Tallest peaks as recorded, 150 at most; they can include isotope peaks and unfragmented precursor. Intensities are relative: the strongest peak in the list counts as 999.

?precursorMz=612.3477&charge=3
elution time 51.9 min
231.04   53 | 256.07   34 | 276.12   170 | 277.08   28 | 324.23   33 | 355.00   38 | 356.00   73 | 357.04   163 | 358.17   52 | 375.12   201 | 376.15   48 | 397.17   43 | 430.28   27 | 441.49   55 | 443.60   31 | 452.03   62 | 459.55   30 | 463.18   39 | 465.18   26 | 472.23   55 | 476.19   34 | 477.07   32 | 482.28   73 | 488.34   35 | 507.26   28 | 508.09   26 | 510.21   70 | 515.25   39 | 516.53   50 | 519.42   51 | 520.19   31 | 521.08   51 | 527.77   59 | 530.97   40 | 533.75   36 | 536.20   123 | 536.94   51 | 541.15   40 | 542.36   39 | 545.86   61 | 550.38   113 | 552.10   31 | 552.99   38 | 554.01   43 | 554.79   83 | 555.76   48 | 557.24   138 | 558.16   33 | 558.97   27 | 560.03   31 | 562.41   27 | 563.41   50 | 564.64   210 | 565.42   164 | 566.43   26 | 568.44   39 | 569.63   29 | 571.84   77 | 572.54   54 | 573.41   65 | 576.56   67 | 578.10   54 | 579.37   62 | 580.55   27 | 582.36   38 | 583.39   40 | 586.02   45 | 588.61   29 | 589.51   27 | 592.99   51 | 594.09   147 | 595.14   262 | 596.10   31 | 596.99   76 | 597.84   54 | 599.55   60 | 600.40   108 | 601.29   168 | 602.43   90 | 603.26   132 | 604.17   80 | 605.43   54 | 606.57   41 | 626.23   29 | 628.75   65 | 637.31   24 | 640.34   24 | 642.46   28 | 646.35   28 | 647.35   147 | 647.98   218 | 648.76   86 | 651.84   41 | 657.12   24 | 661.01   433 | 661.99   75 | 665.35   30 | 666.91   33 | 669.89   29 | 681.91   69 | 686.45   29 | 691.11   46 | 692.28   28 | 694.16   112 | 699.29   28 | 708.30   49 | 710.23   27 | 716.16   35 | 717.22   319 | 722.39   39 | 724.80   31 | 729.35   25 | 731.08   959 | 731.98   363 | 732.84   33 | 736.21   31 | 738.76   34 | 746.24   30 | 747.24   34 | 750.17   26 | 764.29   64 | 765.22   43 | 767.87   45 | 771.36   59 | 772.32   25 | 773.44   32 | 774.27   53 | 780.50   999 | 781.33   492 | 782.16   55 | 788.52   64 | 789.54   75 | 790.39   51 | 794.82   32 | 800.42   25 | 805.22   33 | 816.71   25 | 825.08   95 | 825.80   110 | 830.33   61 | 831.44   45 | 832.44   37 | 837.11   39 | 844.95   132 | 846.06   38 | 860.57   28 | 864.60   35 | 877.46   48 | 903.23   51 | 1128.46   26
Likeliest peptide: FKVPYELKDDQVLIK
Certainty: 0.99
Elemental formula: C87H139N19O24; Calculated mass: 1834.0240 Da; Mass error: -1.5 ppm; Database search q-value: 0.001
Annotation: 600.40 y(5), 830.33 y(7), 536.20 y(9)^2, 601.29 y(10)^2, 731.08 y(12)^2, 780.50 y(13)^2, 276.12 b(2), 375.12 b(3), 764.29 b(6), 877.46 b(7), 844.95 b(14)^2 or y(14)^2, 376.15 b(3) M+1

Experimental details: Digestion enzyme: trypsin. MS/MS fragmentation: CID. MS2 resolution: low (0.5 m/z tolerance).